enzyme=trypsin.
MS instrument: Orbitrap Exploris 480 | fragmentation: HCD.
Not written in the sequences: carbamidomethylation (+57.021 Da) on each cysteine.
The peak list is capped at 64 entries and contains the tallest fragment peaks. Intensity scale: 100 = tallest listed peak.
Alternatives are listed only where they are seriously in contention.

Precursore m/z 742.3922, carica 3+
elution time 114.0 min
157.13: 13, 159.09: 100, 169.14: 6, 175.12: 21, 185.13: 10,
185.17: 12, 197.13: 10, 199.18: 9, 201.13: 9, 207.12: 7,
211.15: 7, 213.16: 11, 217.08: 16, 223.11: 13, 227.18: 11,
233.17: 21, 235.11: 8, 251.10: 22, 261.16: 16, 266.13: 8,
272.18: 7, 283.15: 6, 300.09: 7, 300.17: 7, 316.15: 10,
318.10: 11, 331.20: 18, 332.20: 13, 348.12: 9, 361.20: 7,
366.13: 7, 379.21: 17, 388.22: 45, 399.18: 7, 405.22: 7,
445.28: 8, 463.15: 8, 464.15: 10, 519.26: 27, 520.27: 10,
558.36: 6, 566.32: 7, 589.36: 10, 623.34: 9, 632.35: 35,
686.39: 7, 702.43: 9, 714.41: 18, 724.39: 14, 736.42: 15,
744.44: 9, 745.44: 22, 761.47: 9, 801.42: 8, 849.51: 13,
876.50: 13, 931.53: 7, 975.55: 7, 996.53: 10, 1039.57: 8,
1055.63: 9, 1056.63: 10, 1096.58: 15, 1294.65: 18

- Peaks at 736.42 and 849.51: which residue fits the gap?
  The distance between the peaks is 113.09, which fits the residue mass of leucine or isoleucine (L/I), 113.08.

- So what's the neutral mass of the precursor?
  (m/z − 1.00728) × 3 = 2224.155 Da.

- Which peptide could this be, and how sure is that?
  ALLMHGLLGSADDWLLMGPSK
Chance of being right: 99%

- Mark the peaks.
  a2 157.13, immonium W 159.09, b2 185.13, y3 331.20, y4 388.22, y5 519.26, b5 566.32, b6 623.34, y6 632.35, b7 736.42, y7 745.44, b8 849.51, b10-H2O 975.55, b13 1294.65

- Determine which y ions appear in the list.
  y3, y4, y5, y6 and y7.

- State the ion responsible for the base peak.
  m/z 159.09 is labelled immonium W, which refers to the immonium ion of tryptophan.

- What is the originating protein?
  Egg-specific protein (693022, Q17219), residues 236 to 256.